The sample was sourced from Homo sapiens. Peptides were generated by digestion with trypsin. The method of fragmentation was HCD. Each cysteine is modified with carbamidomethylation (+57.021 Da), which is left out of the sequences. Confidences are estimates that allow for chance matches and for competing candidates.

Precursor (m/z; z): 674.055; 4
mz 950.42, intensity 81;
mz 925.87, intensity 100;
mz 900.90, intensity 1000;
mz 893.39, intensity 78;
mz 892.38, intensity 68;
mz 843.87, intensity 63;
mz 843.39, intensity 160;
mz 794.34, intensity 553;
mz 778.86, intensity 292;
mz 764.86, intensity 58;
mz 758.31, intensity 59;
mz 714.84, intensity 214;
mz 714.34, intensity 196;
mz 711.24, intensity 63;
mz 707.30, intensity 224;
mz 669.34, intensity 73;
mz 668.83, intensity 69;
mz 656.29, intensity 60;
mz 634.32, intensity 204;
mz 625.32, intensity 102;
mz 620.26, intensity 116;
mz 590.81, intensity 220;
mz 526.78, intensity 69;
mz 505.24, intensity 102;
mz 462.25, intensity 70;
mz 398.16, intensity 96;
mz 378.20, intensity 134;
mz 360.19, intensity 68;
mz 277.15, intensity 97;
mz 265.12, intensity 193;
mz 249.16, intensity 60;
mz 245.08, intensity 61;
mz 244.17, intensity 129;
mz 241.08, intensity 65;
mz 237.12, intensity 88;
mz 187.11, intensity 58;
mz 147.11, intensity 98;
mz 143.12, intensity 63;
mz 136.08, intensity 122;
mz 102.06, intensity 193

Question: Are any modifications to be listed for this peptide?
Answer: None to report.

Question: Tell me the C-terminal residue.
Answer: K, lysine.

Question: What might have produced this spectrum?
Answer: VRPELRGDEQSCEEDVSSDTCPK (99%)

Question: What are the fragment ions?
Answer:
147.11  y1
244.17  y2
505.24  y4
620.26  y5
707.30  y6
794.34  y7
893.39  y8
462.25  b8 2+
526.78  b9 2+
590.81  b10 2+
634.32  b11 2+
714.34  b12 2+
778.86  b13 2+
843.39  b14 2+
900.90  b15 2+
950.42  b16 2+
625.32  b11-H2O 2+
892.38  b15-NH3 2+
187.11  VS internal
245.08  DE internal
102.06  immonium E
714.84  b12 2+ 13C

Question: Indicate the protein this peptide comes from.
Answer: BLOC-2 complex member HPS5 (HPS5, Q9UPZ3), residues 568 to 590.

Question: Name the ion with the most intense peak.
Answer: The peak at m/z 900.90 is the ion b15 2+, which here means the first 15 residues (VRPELRGDEQSCEED), charge 2+.